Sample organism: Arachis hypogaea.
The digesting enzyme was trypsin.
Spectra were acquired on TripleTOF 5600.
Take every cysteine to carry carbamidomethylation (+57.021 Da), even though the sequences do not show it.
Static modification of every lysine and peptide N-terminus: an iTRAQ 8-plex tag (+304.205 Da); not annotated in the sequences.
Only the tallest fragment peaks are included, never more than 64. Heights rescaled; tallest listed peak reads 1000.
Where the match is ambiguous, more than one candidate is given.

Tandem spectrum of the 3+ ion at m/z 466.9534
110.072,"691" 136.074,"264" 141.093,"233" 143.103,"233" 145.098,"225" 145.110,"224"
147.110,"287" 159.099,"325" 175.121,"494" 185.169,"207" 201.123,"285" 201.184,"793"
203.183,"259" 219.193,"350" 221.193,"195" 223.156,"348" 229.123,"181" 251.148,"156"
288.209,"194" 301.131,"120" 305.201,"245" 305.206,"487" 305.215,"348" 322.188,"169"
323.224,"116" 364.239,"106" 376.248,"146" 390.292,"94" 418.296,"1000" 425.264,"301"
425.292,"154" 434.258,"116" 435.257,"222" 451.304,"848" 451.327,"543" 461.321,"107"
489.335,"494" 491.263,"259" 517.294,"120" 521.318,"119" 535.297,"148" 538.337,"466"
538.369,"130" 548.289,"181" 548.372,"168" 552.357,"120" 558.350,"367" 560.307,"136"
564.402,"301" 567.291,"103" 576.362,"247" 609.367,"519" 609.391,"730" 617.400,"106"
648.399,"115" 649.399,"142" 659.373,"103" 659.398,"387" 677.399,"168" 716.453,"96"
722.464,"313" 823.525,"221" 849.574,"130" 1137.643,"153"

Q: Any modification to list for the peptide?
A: No, none to report.

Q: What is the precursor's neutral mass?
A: With 1.00728 as the proton mass, (m/z − 1.00728) × 3 = 1397.838 Da.

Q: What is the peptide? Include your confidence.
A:
1. LASTIAIHIR, 99%

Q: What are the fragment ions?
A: b_1 = 418.30, y_5 = 609.39, H immonium = 110.07, y_1 = 175.12, b_2 = 489.34, y_4 = 538.34, b_4-H2O = 659.40, b_3-H2O = 558.35, whole tag = 305.22, y_6 = 722.46, y_3 = 425.26, b_3 = 576.36, y_5 2+ = 305.20, y_7 = 823.53, int(AIH) = 322.19, a_3 = 548.37, y_4-NH3 = 521.32

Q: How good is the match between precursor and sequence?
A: With a calculated m/z of 466.9627, the error comes to -19.8 ppm.

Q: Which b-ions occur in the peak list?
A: b1, b2 and b3.

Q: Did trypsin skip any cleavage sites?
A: Zero.